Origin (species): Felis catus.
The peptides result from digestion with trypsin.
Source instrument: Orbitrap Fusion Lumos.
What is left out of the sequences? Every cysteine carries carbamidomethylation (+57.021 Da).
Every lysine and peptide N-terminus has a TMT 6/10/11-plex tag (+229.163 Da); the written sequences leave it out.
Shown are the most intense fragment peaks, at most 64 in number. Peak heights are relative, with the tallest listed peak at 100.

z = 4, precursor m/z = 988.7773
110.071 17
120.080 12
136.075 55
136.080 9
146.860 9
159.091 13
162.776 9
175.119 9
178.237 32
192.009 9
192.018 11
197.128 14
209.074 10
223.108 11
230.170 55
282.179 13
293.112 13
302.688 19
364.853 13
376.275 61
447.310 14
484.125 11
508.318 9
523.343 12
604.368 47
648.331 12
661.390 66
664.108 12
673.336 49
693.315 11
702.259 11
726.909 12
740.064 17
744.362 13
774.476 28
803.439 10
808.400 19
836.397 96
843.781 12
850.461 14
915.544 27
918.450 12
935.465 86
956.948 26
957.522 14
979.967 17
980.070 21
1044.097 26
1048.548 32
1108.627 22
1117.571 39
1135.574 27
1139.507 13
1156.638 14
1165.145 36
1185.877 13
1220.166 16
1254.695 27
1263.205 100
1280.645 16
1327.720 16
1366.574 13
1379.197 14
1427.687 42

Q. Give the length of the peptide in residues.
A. 30 residues long.

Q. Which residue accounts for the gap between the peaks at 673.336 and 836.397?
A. A gap of 163.061 fits tyrosine (Y), residue mass 163.063.

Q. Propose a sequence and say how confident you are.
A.
#1 GQEEYVLSYEPVNQQEVNYTRPVIILGPMK - almost certain

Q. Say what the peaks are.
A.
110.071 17 unknown
120.080 12 unknown
136.075 55 imm. Y
136.080 9 unknown
146.860 9 unknown
159.091 13 unknown
162.776 9 unknown
175.119 9 unknown
178.237 32 unknown
192.009 9 unknown
192.018 11 unknown
197.128 14 internal PV
209.074 10 unknown
223.108 11 unknown
230.170 55 cleaved tag
282.179 13 unknown
293.112 13 internal EY
302.688 19 y3^2+
364.853 13 unknown
376.275 61 y1
447.310 14 unknown
484.125 11 unknown
508.318 9 unknown
523.343 12 unknown
604.368 47 y3
648.331 12 unknown
661.390 66 y4
664.108 12 unknown
673.336 49 b4
693.315 11 unknown
702.259 11 unknown
726.909 12 unknown
740.064 17 unknown
744.362 13 unknown
774.476 28 y5
803.439 10 unknown
808.400 19 a5
836.397 96 b5
843.781 12 unknown
850.461 14 unknown
915.544 27 y14^2+
918.450 12 unknown
935.465 86 b6
956.948 26 unknown
957.522 14 unknown
979.967 17 unknown
980.070 21 y15^2+
1044.097 26 y16^2+
1048.548 32 b7
1108.627 22 unknown
1117.571 39 b8-H2O
1135.574 27 b8
1139.507 13 unknown
1156.638 14 y18-NH3^2+
1165.145 36 y18^2+
1185.877 13 unknown
1220.166 16 unknown
1254.695 27 y20-NH3^2+
1263.205 100 y20^2+
1280.645 16 b9-H2O
1327.720 16 y21^2+
1366.574 13 unknown
1379.197 14 unknown
1427.687 42 b10

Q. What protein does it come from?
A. Disks large homolog 1 (DLG1, A0ABI7X870), residues 730 to 759.

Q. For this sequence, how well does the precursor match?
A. With a calculated m/z of 988.7787, the error comes to -1.4 ppm.